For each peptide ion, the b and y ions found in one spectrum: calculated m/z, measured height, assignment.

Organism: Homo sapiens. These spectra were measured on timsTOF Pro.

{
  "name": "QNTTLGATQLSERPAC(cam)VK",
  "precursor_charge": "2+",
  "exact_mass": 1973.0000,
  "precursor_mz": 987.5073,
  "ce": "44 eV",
  "MZ": [243.109, 477.249, 946.477, 445.204, 686.347, 1416.726, 558.288, 615.310, 730.403, 1059.562, 574.302, 1187.620],
  "h": [100, 73, 71, 69, 69, 44, 34, 32, 14, 14, 12, 12],
  "assignment": ["b2", "y4", "y8", "b4", "b7", "y13", "b5", "b6", "y6", "y9", "y5", "y10"]
}

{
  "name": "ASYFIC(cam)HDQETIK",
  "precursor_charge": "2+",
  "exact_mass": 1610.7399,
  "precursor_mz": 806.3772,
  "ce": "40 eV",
  "MZ": [361.245, 469.208, 733.373, 260.197, 490.287, 742.323, 322.140, 879.382, 1465.642, 994.409, 582.292, 870.432, 1030.462, 1143.546, 618.346, 1453.678, 1122.467],
  "h": [100, 78, 68, 67, 63, 56, 54, 44, 37, 33, 31, 31, 31, 22, 21, 10, 9],
  "assignment": ["y3", "b4", "y6", "y2", "y4", "b6", "b3", "b7", "b12", "b8", "b5", "y7", "y8", "y9", "y5", "y11", "b9"]
}

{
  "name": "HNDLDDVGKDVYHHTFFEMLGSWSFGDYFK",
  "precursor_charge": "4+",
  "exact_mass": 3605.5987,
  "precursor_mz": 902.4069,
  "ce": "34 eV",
  "MZ": [597.267, 629.293, 947.429, 525.240, 1136.505, 1208.554, 294.181, 572.271, 783.850, 710.274, 1193.526, 367.136, 776.361, 809.342, 1085.485, 863.393, 1049.473, 1151.005],
  "h": [100, 99, 78, 76, 74, 62, 61, 58, 57, 55, 46, 37, 37, 37, 34, 33, 29, 28],
  "assignment": ["y10++", "y5", "b16++", "y8++", "y9", "b11", "y2", "y4", "y13++", "b6", "y10", "b3", "y6", "b7", "b18++", "y7", "y8", "b19++"]
}

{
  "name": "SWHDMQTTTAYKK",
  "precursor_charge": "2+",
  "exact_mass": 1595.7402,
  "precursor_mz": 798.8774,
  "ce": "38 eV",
  "MZ": [275.208, 438.271, 526.204, 610.356, 411.178, 1071.550, 812.451, 940.510, 1323.636, 509.308, 657.245],
  "h": [100, 96, 83, 73, 71, 64, 54, 54, 54, 41, 35],
  "assignment": ["y2", "y3", "b4", "y5", "b3", "y9", "y7", "y8", "y11", "y4", "b5"]
}

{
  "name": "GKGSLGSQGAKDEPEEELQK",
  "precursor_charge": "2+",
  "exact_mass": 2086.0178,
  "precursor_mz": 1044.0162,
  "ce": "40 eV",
  "MZ": [517.298, 275.171, 443.261, 388.255, 872.436, 1001.479, 646.341, 971.527, 1215.596, 1086.554],
  "h": [100, 75, 65, 46, 40, 33, 23, 11, 11, 10],
  "assignment": ["y4", "y2", "b5", "y3", "y7", "y8", "y5", "b11", "b13", "b12"]
}

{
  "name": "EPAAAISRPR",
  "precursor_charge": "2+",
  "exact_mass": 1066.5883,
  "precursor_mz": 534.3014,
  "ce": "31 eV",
  "MZ": [272.172, 699.426, 841.500, 440.214, 553.298, 515.305, 770.463, 628.389, 428.273, 893.484, 369.177, 938.553, 298.140],
  "h": [100, 84, 69, 55, 53, 46, 41, 25, 20, 14, 12, 12, 7],
  "assignment": ["y2", "y6", "y8", "b5", "b6", "y4", "y7", "y5", "y3", "b9", "b4", "y9", "b3"]
}

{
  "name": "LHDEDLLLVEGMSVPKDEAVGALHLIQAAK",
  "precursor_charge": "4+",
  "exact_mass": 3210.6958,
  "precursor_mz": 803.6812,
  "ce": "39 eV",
  "MZ": [475.253, 417.246, 949.499, 447.282, 418.711, 1082.575, 830.973, 723.331, 495.220, 251.150, 924.023, 1563.885, 836.415, 524.787, 617.819, 1018.054, 1132.109, 1048.567, 390.740, 643.414, 289.187, 726.856, 610.247, 530.330, 718.399, 596.364, 946.477, 780.473, 1188.651, 1452.704, 589.309, 1021.615],
  "h": [100, 46, 41, 40, 38, 35, 32, 29, 29, 28, 27, 26, 23, 22, 20, 20, 20, 19, 17, 17, 14, 13, 13, 12, 12, 10, 10, 6, 6, 6, 5, 5],
  "assignment": ["b8++", "y4", "b8", "y8++", "b7++", "y21++", "y16++", "b6", "b4", "b2", "y18++", "y15", "b7", "b9++", "b11++", "y20++", "y22++", "b9", "y7++", "y6", "y3", "b13++", "b5", "y5", "y14++", "y12++", "b17++", "y7", "y23++", "b13", "b10++", "y10"]
}

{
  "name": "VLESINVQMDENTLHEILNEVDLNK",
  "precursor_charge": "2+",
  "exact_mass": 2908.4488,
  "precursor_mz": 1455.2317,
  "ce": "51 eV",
  "MZ": [1129.556, 374.240, 1057.589, 1323.690, 755.430, 883.488, 1014.529, 489.267],
  "h": [100, 64, 60, 60, 28, 15, 15, 13],
  "assignment": ["b10", "y3", "y9", "y11", "b7", "b8", "b9", "y4"]
}

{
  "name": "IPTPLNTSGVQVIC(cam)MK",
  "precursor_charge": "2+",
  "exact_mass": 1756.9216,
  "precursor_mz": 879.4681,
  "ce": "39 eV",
  "MZ": [438.184, 312.192, 881.473, 551.268, 278.153, 737.419, 778.395, 934.485, 1446.744, 1021.517, 1108.600, 522.329, 877.463, 1122.565, 409.245, 650.336, 1236.608, 824.451, 980.541, 1320.752, 636.372],
  "h": [100, 85, 47, 42, 41, 34, 34, 31, 30, 29, 28, 25, 23, 20, 20, 15, 14, 7, 7, 7, 6],
  "assignment": ["y3", "b3", "b9", "y4", "y2", "b7", "y6", "y8", "y13", "y9", "b11", "b5", "y7", "y10", "b4", "y5", "y11", "b8", "b10", "b13", "b6"]
}

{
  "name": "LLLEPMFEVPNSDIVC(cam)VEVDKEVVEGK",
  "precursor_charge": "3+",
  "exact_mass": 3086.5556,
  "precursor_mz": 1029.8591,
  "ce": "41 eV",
  "MZ": [469.302, 227.175, 745.382, 844.464, 1374.659, 333.177, 566.355, 1058.036, 660.356, 531.314, 788.451, 1261.611, 1008.501, 1122.557, 340.259, 1310.138, 1002.547, 903.478, 432.245, 1131.589, 973.506, 1196.091, 1072.575, 697.395],
  "h": [100, 48, 45, 45, 45, 42, 41, 40, 39, 38, 35, 34, 30, 28, 25, 25, 21, 18, 16, 14, 13, 8, 7, 6],
  "assignment": ["b4", "b2", "y13++", "b7", "y24++", "y3", "b5", "y19++", "y6", "y5", "y7", "y22++", "y18++", "y20++", "b3", "y23++", "y9", "y8", "y4", "y10", "b8", "y21++", "b9", "b6"]
}

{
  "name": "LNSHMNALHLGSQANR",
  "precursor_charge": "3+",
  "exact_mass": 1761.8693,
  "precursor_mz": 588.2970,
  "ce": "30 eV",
  "MZ": [632.311, 745.395, 656.333, 509.748, 881.430, 768.346, 882.454, 441.731, 498.273, 575.290, 724.862, 228.134, 566.290, 702.346, 590.813, 697.309, 360.199, 768.378, 594.801, 384.677, 583.266, 452.225, 825.400, 638.317, 488.258, 995.538, 1131.573, 533.791, 1018.489, 1066.575, 289.162, 315.166, 1311.659, 1180.618],
  "h": [100, 44, 42, 34, 22, 22, 22, 21, 20, 15, 15, 13, 13, 12, 12, 11, 10, 10, 9, 9, 9, 8, 7, 6, 6, 5, 4, 4, 4, 4, 4, 3, 3, 3],
  "assignment": ["y6", "y7", "y12++", "b9++", "b8", "b7", "y8", "y8++", "y9++", "y5", "y13++", "b2", "b10++", "b13++", "y11++", "b6", "y3", "y14++", "b11++", "b7++", "b5", "b4", "y15++", "b12++", "y4", "y9", "b10", "y10++", "b9", "y10", "y2", "b3", "y12", "y11"]
}

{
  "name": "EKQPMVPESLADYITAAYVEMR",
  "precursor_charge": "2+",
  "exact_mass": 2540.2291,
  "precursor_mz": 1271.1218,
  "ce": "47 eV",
  "MZ": [713.365, 435.202, 1602.783, 534.270, 386.203, 839.408, 483.256, 697.334, 1053.540],
  "h": [100, 76, 63, 62, 40, 37, 19, 18, 15],
  "assignment": ["b6", "y3", "y14", "y4", "b3", "y7", "b4", "y5", "y9"]
}

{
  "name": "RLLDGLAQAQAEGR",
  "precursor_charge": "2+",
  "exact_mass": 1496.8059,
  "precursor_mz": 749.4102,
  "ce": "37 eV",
  "MZ": [498.303, 867.505, 830.411, 1266.680, 383.277, 938.542, 432.220, 668.409, 232.140, 631.316, 1000.517, 739.446, 1115.544],
  "h": [100, 79, 69, 67, 64, 55, 43, 33, 31, 23, 23, 11, 10],
  "assignment": ["b4", "b8", "y8", "b12", "b3", "b9", "y4", "b6", "y2", "y6", "y10", "b7", "y11"]
}

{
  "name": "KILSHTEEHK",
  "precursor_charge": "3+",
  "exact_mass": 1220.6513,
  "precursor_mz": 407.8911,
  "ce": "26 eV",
  "MZ": [542.257, 490.743, 538.280, 780.363, 434.201, 867.396, 284.172, 413.214, 680.409, 980.480, 643.305],
  "h": [100, 97, 73, 66, 51, 43, 34, 31, 22, 22, 11],
  "assignment": ["y4", "y8++", "b9++", "y6", "y7++", "y7", "y2", "y3", "b6", "y8", "y5"]
}